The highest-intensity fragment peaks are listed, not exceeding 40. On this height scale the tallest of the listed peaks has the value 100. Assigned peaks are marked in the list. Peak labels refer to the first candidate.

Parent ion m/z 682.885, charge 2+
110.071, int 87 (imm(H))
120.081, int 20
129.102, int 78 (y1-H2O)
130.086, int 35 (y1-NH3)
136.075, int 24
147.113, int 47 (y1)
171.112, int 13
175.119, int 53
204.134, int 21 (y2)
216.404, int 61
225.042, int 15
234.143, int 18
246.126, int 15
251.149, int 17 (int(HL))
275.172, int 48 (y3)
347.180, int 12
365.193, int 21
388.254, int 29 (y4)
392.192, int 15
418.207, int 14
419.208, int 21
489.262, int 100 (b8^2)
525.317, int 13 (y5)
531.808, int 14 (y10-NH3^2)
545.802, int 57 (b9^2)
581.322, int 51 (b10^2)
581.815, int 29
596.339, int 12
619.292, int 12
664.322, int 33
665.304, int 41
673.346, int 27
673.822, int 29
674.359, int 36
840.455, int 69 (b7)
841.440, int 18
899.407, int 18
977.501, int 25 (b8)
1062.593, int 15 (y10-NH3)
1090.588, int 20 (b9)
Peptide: REELLAQHLAGK 90%
Calculated monoisotopic mass: 1363.7572 Da | Explained intensity: 57% | Order not shown by the fragments: R1-Q7

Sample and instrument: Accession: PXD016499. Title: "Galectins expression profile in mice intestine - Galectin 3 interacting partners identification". Organism: Mus musculus. Experimental condition: strain: C57BL/6; material: jejunum enterocytes. The proteins had been digested by trypsin. Precursors were fragmented using HCD.